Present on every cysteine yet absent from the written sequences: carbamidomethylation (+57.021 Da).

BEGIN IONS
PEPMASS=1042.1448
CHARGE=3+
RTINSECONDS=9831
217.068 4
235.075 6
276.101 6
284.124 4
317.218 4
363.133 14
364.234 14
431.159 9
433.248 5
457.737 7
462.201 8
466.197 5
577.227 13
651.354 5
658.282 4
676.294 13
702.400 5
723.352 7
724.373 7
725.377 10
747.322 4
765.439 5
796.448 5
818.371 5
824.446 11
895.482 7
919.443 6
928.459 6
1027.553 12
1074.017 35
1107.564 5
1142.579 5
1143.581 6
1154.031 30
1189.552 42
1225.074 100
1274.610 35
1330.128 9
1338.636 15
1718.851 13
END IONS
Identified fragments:
235.075  int(SM[Oxidation])
276.101  int(M[Oxidation]Q)
284.124  b3-18
363.133  int(SM[Oxidation]Q)
431.159  b4-18
457.737  y7^2
462.201  int(VSM[Oxidation]Q)
577.227  b5
658.282  b6-18
676.294  b6
702.400  y5
723.352  y12^2
747.322  b7
818.371  b8
1027.553  y8
1074.017  y18^2
1142.579  y9
1143.581  y9+i
1154.031  y19^2
1189.552  y20^2
1225.074  y21^2
1274.610  y22^2
1330.128  y23-17^2
1338.636  y23^2
Candidates:
- DVSM[Oxidation]QVAACPNVEYVSTDDIPDEIRER, probability 90%
Modified residues: oxidation on M4 | Mass error: +0.0 ppm | Share of listed intensity explained: 78% | Backbone bonds with an ion: 11 of 26 | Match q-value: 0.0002 | Residues whose order the peaks leave open: D1-M4, P10-V15, S16-D18, P21-D22, E23-R27

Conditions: Conditions of this sample: organism: Synechococcus; treatment: cyanophage infection. Proteins were cut into peptides with trypsin. Acquisition: HCD on Q Exactive.